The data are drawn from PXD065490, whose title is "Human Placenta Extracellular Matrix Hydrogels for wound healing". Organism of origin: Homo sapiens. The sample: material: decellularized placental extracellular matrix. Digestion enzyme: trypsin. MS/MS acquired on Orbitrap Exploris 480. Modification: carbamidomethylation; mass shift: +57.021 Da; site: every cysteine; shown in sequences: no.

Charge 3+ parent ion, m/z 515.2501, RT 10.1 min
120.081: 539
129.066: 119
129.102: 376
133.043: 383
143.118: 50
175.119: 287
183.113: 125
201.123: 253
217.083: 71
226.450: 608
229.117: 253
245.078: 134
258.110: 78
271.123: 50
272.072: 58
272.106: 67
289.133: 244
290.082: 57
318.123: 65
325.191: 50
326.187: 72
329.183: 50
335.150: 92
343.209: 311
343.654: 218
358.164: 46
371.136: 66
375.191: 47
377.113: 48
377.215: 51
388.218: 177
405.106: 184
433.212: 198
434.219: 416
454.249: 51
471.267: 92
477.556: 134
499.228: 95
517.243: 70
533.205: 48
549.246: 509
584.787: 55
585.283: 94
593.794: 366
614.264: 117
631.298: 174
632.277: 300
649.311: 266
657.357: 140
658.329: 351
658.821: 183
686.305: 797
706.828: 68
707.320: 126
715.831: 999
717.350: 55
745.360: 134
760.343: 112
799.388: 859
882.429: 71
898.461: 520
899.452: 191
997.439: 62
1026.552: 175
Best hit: IDECKVIHDVCR [high, 99%]
Chemical formula: C63H106N20O21S2
Theoretical neutral mass: 1542.7283 Da
Precursor mass error: +0.1 ppm
Protein: Fibrillin-1 (FBN1, P35555)
Residues: 2403-2414
Species: Homo sapiens
Measured neutral mass: 1542.728 Da
Stretches of unproven order: none
Assigned peaks: 133.043 [C(cam) immonium], 175.119 [y1], 201.123 [a2], 217.083 [internal DE-CO], 229.117 [b2], 245.078 [internal DE], 272.072 [internal EC-H2O], 289.133 [internal CK], 290.082 [internal EC], 318.123 [y2-NH3], 335.150 [y2], 343.654 [y5^2+], 358.164 [b3], 405.106 [internal DEC], 434.219 [y3], 477.556 [y11^3+], 517.243 [internal ECKV], 533.205 [internal DECK], 549.246 [y4], 584.787 [y9-H2O^2+], 585.283 [y9-NH3^2+], 593.794 [y9^2+], 649.311 [y10-H2O^2+], 686.305 [y5], 706.828 [y11-H2O^2+], 707.320 [y11-NH3^2+], 715.831 [y11^2+], 745.360 [b6], 799.388 [y6], 898.461 [y7], 1026.552 [y8]